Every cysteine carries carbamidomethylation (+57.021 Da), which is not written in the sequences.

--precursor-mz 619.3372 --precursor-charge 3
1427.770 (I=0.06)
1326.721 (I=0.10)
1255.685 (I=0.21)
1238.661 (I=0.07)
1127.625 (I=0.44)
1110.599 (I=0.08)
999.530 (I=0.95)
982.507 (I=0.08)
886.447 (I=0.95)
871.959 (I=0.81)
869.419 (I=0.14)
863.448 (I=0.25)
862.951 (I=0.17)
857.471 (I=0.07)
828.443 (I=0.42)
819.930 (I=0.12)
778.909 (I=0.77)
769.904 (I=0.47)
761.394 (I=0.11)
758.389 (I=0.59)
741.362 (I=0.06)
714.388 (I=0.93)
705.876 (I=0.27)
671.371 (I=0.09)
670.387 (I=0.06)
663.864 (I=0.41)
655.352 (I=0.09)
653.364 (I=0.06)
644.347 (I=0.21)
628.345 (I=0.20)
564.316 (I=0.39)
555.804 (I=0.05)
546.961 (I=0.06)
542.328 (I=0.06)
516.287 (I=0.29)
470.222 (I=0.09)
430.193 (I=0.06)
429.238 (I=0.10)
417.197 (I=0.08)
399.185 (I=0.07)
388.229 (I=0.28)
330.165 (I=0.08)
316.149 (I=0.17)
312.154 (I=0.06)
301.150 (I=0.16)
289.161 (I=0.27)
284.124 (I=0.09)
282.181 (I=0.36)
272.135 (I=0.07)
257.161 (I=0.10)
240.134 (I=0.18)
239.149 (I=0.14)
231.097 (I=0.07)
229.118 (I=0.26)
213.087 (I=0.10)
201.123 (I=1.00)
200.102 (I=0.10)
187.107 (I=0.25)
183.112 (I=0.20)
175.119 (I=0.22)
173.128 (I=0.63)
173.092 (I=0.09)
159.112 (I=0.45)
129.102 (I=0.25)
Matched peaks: y1 +R 175.119, y2 +N 289.161, y3 +V 388.229, y4 +Q 516.287, y5 +Q 644.347, y6 +N 758.389, y7 +Q 886.447, y8 +L 999.530, y9 +K 1127.625, y9^2 564.316, y10 +Q 1255.685, y10^2 628.345, y11 +A 1326.721, y11^2 663.864, y12 +T 1427.770, y12^2 714.388, y13^2 +E 778.909, y14^2 +V 828.443, y15^2 +S 871.959, b2 +IS 201.123, b4 +VE 429.238, b8 857.471, y2-17 272.135, y6-17 741.362, y7-17 869.419, y8-17 982.507, y9-17 1110.599, y9-17^2 555.804, y10-17 1238.661, y11-17^2 655.352, y12-17^2 705.876, y13-18^2 769.904, y14-17^2 819.930, y15-18^2 862.951, y15-17^2 863.448, b2-18 183.112, b3-18 282.181, a2 173.128, internal-SV-28 159.112, internal-TA 173.092, internal-SV 187.107, internal-AQ 200.102, internal-ET-18 213.087, internal-VE 229.118, internal-ET 231.097, internal-QK 257.161, internal-TAQ 301.150, internal-VET-18 312.154, internal-SVE 316.149, internal-VET 330.165, internal-SVET 417.197, internal-ETAQ 430.193
Call: ISVETAQKLQNQQVNR
Confidence: almost certain
Modified residues: none | Molecular formula: C77H134N26O27 | Precursor mass error: -0.8 ppm | Share of listed intensity explained: 92% | Cleavages seen: 15 of 15 | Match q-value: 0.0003 | Stretches of unproven order: none

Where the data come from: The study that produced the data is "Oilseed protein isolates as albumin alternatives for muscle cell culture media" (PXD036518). Cleaved with trypsin. Run on Orbitrap Exploris 480, fragmented with HCD.